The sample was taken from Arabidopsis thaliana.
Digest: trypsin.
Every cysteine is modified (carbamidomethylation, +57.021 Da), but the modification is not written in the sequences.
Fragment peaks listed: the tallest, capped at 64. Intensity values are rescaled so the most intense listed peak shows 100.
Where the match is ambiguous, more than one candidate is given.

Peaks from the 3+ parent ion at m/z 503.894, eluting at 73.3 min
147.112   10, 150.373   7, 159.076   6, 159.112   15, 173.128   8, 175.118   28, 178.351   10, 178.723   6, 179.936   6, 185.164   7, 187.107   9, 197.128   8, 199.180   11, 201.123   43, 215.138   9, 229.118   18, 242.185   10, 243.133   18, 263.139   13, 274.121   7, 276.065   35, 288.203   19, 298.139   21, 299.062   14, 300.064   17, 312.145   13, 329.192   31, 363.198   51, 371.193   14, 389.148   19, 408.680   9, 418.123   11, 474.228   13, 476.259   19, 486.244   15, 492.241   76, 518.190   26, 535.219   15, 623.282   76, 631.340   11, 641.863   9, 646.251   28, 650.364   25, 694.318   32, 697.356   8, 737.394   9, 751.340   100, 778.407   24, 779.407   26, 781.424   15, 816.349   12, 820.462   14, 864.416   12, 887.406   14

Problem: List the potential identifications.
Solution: DCIEQLGAMETSR
ID confidence: 0.99
Runners-up: nothing close

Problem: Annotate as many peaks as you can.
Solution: 175.118 y1; 215.138 internal IE-CO; 243.133 internal IE; 274.121 internal CI; 276.065 b2; 312.145 y5++; 363.198 y3; 371.193 internal IEQ; 389.148 b3; 474.228 y4-H2O; 492.241 y4; 518.190 b4; 623.282 y5; 646.251 b5; 694.318 y6; 751.340 y7; 816.349 b7; 864.416 y8

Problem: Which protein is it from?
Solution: At3g26990 (At3g26990, Q66GK1), residues 225 to 237 (other genes whose proteins hold it: 5).

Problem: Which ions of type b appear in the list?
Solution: b2, b3, b4, b5 and b7.

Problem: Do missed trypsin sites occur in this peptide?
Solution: None present.